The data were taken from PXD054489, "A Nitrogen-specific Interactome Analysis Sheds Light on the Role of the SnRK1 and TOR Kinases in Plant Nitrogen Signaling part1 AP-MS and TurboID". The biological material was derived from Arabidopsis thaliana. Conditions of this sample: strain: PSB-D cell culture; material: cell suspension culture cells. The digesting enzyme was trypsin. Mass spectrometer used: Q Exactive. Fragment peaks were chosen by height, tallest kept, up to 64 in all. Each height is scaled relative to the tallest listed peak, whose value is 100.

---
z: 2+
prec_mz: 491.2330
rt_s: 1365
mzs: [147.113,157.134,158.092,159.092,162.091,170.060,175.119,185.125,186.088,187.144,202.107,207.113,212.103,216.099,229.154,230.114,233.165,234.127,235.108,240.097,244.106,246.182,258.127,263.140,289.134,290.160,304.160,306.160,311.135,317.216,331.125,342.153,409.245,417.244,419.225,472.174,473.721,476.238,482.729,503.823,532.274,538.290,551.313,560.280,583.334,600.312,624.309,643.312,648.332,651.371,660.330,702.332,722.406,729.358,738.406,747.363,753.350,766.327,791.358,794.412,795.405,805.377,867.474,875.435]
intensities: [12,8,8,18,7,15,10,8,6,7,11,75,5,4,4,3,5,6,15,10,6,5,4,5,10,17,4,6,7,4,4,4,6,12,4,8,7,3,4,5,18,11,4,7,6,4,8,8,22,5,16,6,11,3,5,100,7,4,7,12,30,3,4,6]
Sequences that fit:
1. SFSQDLER - 99%
Mods: none | Formula: C41H64N12O16 | Precursor mass error: -5.0 ppm | Matched intensity: 41% | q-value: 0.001 | Neutral mass: 980.451 Da
Explained peaks: 158.092 y1-17 | 175.119 y1 | 207.113 a2 | 216.099 internal SQ | 235.108 b2 | 258.127 y4-17^2 | 304.160 y2 | 331.125 internal SQD | 417.244 y3 | 532.274 y4 | 660.330 y5 | 729.358 y6-18 | 747.363 y6